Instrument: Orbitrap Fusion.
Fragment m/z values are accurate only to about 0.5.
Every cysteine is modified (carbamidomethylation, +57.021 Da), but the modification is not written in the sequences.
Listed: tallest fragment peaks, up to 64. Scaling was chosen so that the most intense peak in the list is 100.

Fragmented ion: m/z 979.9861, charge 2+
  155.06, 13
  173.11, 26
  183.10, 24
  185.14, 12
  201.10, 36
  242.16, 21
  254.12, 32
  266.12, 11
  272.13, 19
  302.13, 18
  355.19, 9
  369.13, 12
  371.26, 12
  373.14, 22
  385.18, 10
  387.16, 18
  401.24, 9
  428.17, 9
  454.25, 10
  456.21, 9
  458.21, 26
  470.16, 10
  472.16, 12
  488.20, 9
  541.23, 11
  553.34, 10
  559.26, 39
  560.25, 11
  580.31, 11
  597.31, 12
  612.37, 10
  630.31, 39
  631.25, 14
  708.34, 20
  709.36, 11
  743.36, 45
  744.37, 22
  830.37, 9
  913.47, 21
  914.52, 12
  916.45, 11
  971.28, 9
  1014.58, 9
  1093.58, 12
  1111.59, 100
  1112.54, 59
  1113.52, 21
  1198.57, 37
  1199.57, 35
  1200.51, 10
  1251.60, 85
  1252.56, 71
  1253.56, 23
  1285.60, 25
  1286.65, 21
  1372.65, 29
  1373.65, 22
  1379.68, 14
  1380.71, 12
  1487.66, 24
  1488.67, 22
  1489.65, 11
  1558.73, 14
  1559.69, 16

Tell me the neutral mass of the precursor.
Subtract 1.00728 from the m/z and multiply the result by 2: 1957.958 Da.

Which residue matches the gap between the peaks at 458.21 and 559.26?
The observed gap, 101.05, agrees with the residue mass of threonine (T), 101.05.

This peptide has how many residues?
20 amino acid residues.

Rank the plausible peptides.
VTAEADSSSPTGILATSESK(+8)
Chance of being right: 0.99
Runners-up: none

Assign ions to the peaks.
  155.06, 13 y1
  173.11, 26 a2
  183.10, 24 b2-H2O
  185.14, 12 n/a
  201.10, 36 b2
  242.16, 21 y2
  254.12, 32 b3-H2O
  266.12, 11 n/a
  272.13, 19 b3
  302.13, 18 n/a
  355.19, 9 n/a
  369.13, 12 n/a
  371.26, 12 y3
  373.14, 22 a4
  385.18, 10 n/a
  387.16, 18 n/a
  401.24, 9 b4
  428.17, 9 n/a
  454.25, 10 b5-H2O
  456.21, 9 n/a
  458.21, 26 y4
  470.16, 10 n/a
  472.16, 12 b5
  488.20, 9 n/a
  541.23, 11 y5-H2O
  553.34, 10 n/a
  559.26, 39 y5
  560.25, 11 y5+i
  580.31, 11 n/a
  597.31, 12 n/a
  612.37, 10 y6-H2O
  630.31, 39 y6
  631.25, 14 y6+i
  708.34, 20 n/a
  709.36, 11 n/a
  743.36, 45 y7
  744.37, 22 y7+i
  830.37, 9 b9-H2O
  913.47, 21 y9
  914.52, 12 y9+i
  916.45, 11 n/a
  971.28, 9 precursor-H2O^2
  1014.58, 9 y10
  1093.58, 12 y11-H2O
  1111.59, 100 y11
  1112.54, 59 y11+i
  1113.52, 21 n/a
  1198.57, 37 y12
  1199.57, 35 y12+i
  1200.51, 10 n/a
  1251.60, 85 n/a
  1252.56, 71 n/a
  1253.56, 23 n/a
  1285.60, 25 y13
  1286.65, 21 y13+i
  1372.65, 29 y14
  1373.65, 22 y14+i
  1379.68, 14 n/a
  1380.71, 12 n/a
  1487.66, 24 y15
  1488.67, 22 y15+i
  1489.65, 11 n/a
  1558.73, 14 y16
  1559.69, 16 y16+i

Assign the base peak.
m/z 1111.59 is y11: the last 11 residues (PTGILATSESK), charge 1+.

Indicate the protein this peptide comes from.
Shootin-1 (SHTN1, A0MZ66), residues 486 to 505.